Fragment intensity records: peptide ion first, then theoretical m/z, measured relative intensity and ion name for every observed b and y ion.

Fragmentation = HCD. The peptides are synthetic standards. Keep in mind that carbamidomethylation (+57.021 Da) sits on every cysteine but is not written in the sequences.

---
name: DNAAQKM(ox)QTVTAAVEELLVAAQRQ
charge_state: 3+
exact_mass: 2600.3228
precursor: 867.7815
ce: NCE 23
peak_mz: [147.0764,301.1143,303.1775,372.1514,431.2361,500.2100,502.2732,502.7269,552.2611,573.3104,602.7850,638.3035,672.3787,673.8221,723.3563,785.4628,787.8776,852.3989,898.5469,908.9409,965.4830,1015.0172,1027.5895,1050.5358,1086.0543,1103.5150,1156.6321,1228.1342,1255.7004,1275.5997,1326.7375]
ab: [270,40,290,30,390,40,889,30,40,949,110,190,759,649,390,420,230,999,160,749,709,400,160,200,70,120,170,110,80,60,40]
ion: ["y(1)","b(3)","y(2)","b(4)","y(3)","b(5)","y(4)","b(9)++","b(10)++","y(5)","b(11)++","b(12)++","y(6)","b(13)++","b(14)++","y(7)","b(15)++","b(16)++","y(8)","b(17)++","b(18)++","b(19)++","y(9)","b(20)++","b(21)++","b(10)","y(10)","b(23)++","y(11)","b(12)","y(12)"]

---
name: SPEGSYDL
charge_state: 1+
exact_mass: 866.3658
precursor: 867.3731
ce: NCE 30
peak_mz: [185.0921,314.1347,371.1561,458.1881,497.2242,621.2515,736.2784,780.3410]
ab: [999,529,360,519,519,220,440,190]
ion: ["b(2)","b(3)","b(4)","b(5)","y(4)","b(6)","b(7)","y(7)"]

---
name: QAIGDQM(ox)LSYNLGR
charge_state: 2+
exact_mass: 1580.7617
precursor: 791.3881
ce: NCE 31
peak_mz: [175.1190,200.1030,232.1404,313.1870,345.2245,370.2085,459.2674,485.2354,549.2740,622.3307,635.2982,691.8403,709.3628,727.3588,822.4468,873.4135,969.4822,1097.5408,1212.5677,1269.5892,1382.6732,1453.7104]
ab: [110,539,380,420,210,20,320,100,40,400,50,310,999,30,549,10,310,250,130,609,170,20]
ion: ["y(1)","b(2)","y(2)","b(3)","y(3)","b(4)","y(4)","b(5)","y(9)++","y(5)","y(11)++","y(12)++","y(6)","y(13)++","y(7)","b(8)","y(8)","y(9)","y(10)","y(11)","y(12)","y(13)"]

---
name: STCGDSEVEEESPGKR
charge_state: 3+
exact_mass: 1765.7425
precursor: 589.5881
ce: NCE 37
peak_mz: [175.1190,189.0870,229.1477,272.6637,303.2139,337.1850,360.2354,401.7063,457.2881,466.2276,515.7618,521.1660,544.3202,580.2831,608.1981,623.7991,673.3628,681.3126,709.8234,737.2407,789.8387,802.4053,931.4479,1030.5164,1159.5590,1246.5909,1361.6179,1418.6394]
ab: [270,300,130,90,20,20,90,50,659,60,100,50,699,40,10,120,519,80,130,20,110,649,999,450,130,100,60,30]
ion: ["y(1)","b(2)","y(4)++","y(5)++","y(2)","y(6)++","y(3)","y(7)++","y(4)","y(8)++","y(9)++","b(5)","y(5)","y(10)++","b(6)","y(11)++","y(6)","y(12)++","y(13)++","b(7)","y(14)++","y(7)","y(8)","y(9)","y(10)","y(11)","y(12)","y(13)"]

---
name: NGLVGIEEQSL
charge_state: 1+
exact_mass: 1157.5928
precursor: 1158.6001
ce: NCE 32
peak_mz: [132.1019,172.0717,219.1339,285.1557,347.1925,384.2242,441.2456,554.3297,683.3723,812.4149,874.4517]
ab: [40,260,90,999,100,170,250,90,60,30,30]
ion: ["y(1)","b(2)","y(2)","b(3)","y(3)","b(4)","b(5)","b(6)","b(7)","b(8)","y(8)"]

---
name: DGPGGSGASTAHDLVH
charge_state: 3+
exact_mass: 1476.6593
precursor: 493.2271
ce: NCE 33
peak_mz: [156.0768,173.0557,255.1452,270.1085,310.6612,327.1299,346.1797,368.2292,384.1514,396.7036,440.2196,475.7382,483.2562,504.2489,547.7649,576.2756,604.7864,620.3151,653.3127,691.3522,792.3999,879.4319,950.4690,1007.4905,1151.5439]
ab: [999,60,100,40,140,40,50,50,20,50,140,70,120,190,170,220,470,190,60,100,80,110,30,30,10]
ion: ["y(1)","b(2)","y(2)","b(3)","y(5)++","b(4)","y(6)++","y(3)","b(5)","y(7)++","y(8)++","y(9)++","y(4)","y(10)++","y(11)++","y(12)++","y(13)++","y(5)","y(14)++","y(6)","y(7)","y(8)","y(9)","y(10)","y(12)"]

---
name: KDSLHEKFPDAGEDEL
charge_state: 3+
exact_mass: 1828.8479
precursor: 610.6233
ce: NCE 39
peak_mz: [132.1019,244.1292,261.1445,291.1557,331.1612,419.7245,444.2453,493.2587,541.7851,581.3042,599.2986,634.8171,663.3279,710.3468,727.8492,785.3626,838.4418,985.5101,1197.5898]
ab: [999,210,10,20,50,40,80,80,40,240,90,30,60,250,30,60,100,110,20]
ion: ["y(1)","b(2)","y(2)","b(5)++","b(3)","b(7)++","b(4)","b(8)++","b(9)++","b(5)","b(10)++","b(11)++","b(12)++","b(6)","b(13)++","b(14)++","b(7)","b(8)","b(10)"]

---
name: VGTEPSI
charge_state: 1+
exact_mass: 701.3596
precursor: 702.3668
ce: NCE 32
peak_mz: [157.0972,219.1339,258.1448,316.1867,387.1874,571.2722]
ab: [60,120,110,999,60,20]
ion: ["b(2)","y(2)","b(3)","y(3)","b(4)","b(6)"]

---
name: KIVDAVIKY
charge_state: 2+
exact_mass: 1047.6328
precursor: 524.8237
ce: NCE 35
peak_mz: [182.0812,242.1863,310.1761,341.2547,423.2602,456.2816,527.3188,593.3657,626.3872,708.3926,739.4713,807.4611,920.5452]
ab: [261,652,999,174,261,130,174,130,565,130,391,348,130]
ion: ["y(1)","b(2)","y(2)","b(3)","y(3)","b(4)","b(5)","y(5)","b(6)","y(6)","b(7)","y(7)","y(8)"]

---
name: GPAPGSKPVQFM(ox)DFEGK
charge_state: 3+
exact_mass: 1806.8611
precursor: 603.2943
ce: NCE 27
peak_mz: [147.1128,155.0815,204.1343,226.1186,333.1768,445.1917,480.2453,595.2722,607.2816,671.3290,714.8450,742.3076,743.3558,791.8821,827.4007,889.3760,1017.4346,1213.5558]
ab: [10,460,70,310,10,10,40,30,10,10,20,20,90,999,210,40,20,80]
ion: ["y(1)","b(2)","y(2)","b(3)","y(3)","y(7)++","y(4)","y(5)","y(10)++","y(11)++","y(12)++","y(6)","y(13)++","y(14)++","y(15)++","y(7)","y(8)","y(10)"]